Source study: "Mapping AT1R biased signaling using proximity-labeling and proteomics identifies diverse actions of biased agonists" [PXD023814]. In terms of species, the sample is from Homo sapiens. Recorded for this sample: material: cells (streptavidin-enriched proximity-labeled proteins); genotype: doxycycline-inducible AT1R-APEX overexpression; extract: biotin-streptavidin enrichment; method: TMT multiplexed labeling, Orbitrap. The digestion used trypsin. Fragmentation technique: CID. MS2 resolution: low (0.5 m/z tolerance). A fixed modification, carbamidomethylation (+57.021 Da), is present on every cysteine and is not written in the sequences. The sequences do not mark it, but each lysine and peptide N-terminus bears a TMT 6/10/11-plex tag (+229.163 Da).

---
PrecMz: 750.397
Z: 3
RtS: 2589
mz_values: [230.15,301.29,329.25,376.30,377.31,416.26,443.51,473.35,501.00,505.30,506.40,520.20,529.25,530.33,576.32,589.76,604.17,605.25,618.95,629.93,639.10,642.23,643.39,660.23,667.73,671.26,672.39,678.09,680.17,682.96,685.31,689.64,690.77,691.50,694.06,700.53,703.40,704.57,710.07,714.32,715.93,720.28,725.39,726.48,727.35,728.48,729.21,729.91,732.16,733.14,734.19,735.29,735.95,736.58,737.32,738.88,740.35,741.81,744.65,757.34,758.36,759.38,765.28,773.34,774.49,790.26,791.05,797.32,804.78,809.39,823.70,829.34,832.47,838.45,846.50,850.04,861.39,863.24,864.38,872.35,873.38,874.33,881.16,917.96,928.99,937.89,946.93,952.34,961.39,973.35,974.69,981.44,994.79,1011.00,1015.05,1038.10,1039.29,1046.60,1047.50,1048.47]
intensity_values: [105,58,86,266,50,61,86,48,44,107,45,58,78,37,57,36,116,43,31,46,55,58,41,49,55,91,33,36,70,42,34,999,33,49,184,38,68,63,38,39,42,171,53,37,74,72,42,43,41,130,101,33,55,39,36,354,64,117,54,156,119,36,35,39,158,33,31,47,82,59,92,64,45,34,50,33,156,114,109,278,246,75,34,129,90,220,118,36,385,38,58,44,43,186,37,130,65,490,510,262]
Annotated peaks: 329.25 (b1); 376.30 (y1); 377.31 (y1 isotope); 416.26 (b2); 505.30 (y2); 506.40 (y2 isotope); 529.25 (b3); 530.33 (b3 isotope); 604.17 (y3); 605.25 (y3 isotope); 642.23 (b4); 689.64 (y9²⁺); 694.06 (b10²⁺); 703.40 (y4); 757.34 (b5); 804.78 (y11²⁺); 823.70 (b12²⁺); 861.39 (y12²⁺); 863.24 (y5); 872.35 (b6); 917.96 (y13²⁺); 937.89 (b14²⁺); 961.39 (y14²⁺); 973.35 (b7)
Best candidate: VSLLDDTVYECVVEK, carrying a sodium ion in place of a proton (+21.982 Da) at an undetermined site
ID confidence: 90%
Protein: Protein 4.1 (EPB41, P11171)
Position in protein: 214-228
Taxon: Homo sapiens
Neutral mass: 2248.169 Da